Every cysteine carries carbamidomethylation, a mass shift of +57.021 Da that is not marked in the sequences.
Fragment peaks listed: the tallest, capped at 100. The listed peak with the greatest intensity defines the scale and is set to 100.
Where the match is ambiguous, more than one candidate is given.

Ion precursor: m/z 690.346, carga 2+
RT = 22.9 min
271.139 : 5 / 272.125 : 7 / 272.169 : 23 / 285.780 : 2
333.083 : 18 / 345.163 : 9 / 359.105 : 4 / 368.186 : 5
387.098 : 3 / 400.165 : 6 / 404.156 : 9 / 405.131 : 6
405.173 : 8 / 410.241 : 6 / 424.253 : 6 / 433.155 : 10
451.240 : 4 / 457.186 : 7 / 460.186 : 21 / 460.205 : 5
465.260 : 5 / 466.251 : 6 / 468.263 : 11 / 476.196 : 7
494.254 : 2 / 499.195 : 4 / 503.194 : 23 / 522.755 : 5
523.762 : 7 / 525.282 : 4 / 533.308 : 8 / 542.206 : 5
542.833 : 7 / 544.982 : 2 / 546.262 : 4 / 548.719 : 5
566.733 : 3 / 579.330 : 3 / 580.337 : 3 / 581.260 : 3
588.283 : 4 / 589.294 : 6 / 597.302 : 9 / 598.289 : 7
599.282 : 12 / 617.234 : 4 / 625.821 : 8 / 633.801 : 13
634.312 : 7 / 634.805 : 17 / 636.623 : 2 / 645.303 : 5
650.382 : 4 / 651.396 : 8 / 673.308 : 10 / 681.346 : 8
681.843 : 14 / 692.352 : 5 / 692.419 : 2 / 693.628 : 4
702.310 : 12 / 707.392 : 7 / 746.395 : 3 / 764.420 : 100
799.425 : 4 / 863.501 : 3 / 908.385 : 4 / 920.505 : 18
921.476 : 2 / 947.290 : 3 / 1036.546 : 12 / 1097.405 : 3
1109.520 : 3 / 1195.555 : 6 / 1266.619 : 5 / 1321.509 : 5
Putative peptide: IACDGVGGALGHPR
Confidence: 0.99
PTMs: only the fixed ones
Elemental formula: C57H94N20O18S
Theoretical neutral mass: 1378.6776 Da
Explained intensity: 45%
Backbone bonds with an ion: 11 of 13
From protein: Zinc-finger domain protein (CCNA_00189, A0A0H3C5C9)
Precursor neutral mass: 1378.677 Da
Order taken from the database: G11-H12, P13-R14
Assignments: int(GVGG) = 271.139 | int(DGV) = 272.125 | y2 = 272.169 | b3 = 345.163 | b4 = 460.186 | y4 = 466.251 | b5-H2O = 499.195 | y5 = 579.330 | y12^2+ = 598.289 | y13^2+ = 633.801 | a7 = 645.303 | y6 = 650.382 | b7 = 673.308 | precursor-H2O^2+ = 681.346 | precursor-NH3^2+ = 681.843 | y7 = 707.392 | y8 = 764.420 | y9 = 863.501 | y10 = 920.505 | y12 = 1195.555 | y13 = 1266.619

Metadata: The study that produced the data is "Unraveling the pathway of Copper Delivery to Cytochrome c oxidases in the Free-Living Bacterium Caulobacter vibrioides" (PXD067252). Species: Caulobacter vibrioides NA1000. Conditions of this sample: strain: NA1000; material: whole cells. Peptides were generated by digestion with trypsin. Instrument used: timsTOF Pro.